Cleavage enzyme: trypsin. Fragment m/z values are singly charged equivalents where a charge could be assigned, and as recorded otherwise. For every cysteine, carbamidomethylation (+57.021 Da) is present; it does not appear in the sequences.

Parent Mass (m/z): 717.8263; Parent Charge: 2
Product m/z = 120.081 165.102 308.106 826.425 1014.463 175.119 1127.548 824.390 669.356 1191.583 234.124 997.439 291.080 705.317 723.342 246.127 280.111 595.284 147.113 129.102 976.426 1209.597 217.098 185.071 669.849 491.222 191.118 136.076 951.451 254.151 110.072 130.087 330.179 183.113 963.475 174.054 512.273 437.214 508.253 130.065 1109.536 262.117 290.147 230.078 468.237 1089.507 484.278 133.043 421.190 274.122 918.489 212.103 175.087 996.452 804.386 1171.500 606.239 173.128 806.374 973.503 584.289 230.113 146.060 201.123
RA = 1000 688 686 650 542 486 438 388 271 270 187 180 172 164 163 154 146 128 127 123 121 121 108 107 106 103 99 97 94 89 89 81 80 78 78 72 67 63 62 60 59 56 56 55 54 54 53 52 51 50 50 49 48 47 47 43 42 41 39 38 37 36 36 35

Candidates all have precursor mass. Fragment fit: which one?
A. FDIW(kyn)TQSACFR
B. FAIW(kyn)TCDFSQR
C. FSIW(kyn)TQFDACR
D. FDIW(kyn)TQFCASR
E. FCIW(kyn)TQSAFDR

E.

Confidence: fairly confident
Peak identities: 120.081 [F immonium]; 133.043 [C(cam) immonium]; 175.119 [y1]; 212.103 [TQ-H2O internal]; 230.113 [TQ internal]; 246.127 [CI-CO internal]; 274.122 [CI internal]; 280.111 [a2]; 290.147 [y2]; 308.106 [b2]; 421.190 [b3]; 437.214 [y3]; 491.222 [y4-NH3]; 508.253 [y4]; 595.284 [y5]; 723.342 [y6]; 806.374 [y7-H2O]; 824.390 [y7]; 996.452 [y8-H2O]; 997.439 [y8-NH3]; 1014.463 [y8]; 1109.536 [y9-H2O]; 1127.548 [y9]